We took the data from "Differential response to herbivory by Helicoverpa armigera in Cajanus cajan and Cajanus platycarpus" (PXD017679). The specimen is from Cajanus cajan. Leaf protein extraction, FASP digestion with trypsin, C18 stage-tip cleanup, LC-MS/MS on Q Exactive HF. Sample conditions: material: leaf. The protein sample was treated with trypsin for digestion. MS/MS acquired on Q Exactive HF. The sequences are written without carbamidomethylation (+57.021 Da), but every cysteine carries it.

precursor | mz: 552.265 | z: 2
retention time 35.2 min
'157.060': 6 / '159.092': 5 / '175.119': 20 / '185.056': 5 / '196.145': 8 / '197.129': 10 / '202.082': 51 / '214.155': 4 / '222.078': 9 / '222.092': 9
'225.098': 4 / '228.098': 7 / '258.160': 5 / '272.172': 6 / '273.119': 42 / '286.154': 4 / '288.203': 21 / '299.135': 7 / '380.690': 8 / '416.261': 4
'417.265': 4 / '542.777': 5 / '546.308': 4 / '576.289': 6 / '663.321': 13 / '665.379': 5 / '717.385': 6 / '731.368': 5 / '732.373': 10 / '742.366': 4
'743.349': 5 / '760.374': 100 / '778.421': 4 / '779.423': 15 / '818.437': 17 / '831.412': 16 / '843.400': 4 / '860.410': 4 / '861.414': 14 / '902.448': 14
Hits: {"SNAAPSGWSAR": "very strong"}
PTMs: none | Molecular formula: C46H70N16O16 | Matched intensity: 59% | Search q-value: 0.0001 | Protein: Amidase C869.01 family (KK1_025110, A0A151SDL2) | Position in protein: 166-176 | Taxon: Cajanus cajan
Assignments:
'157.060': 6 "?" / '159.092': 5 "immonium W" / '175.119': 20 "y1" / '185.056': 5 "b2-NH3" / '196.145': 8 "?" / '197.129': 10 "?" / '202.082': 51 "b2" / '214.155': 4 "?" / '222.078': 9 "?" / '222.092': 9 "?"
'225.098': 4 "?" / '228.098': 7 "?" / '258.160': 5 "?" / '272.172': 6 "?" / '273.119': 42 "b3" / '286.154': 4 "?" / '288.203': 21 "?" / '299.135': 7 "?" / '380.690': 8 "y7++" / '416.261': 4 "?"
'417.265': 4 "?" / '542.777': 5 "?" / '546.308': 4 "?" / '576.289': 6 "y5" / '663.321': 13 "y6" / '665.379': 5 "?" / '717.385': 6 "?" / '731.368': 5 "?" / '732.373': 10 "?" / '742.366': 4 "y7-H2O"
'743.349': 5 "y7-NH3" / '760.374': 100 "y7" / '778.421': 4 "?" / '779.423': 15 "?" / '818.437': 17 "?" / '831.412': 16 "y8" / '843.400': 4 "?" / '860.410': 4 "?" / '861.414': 14 "?" / '902.448': 14 "y9"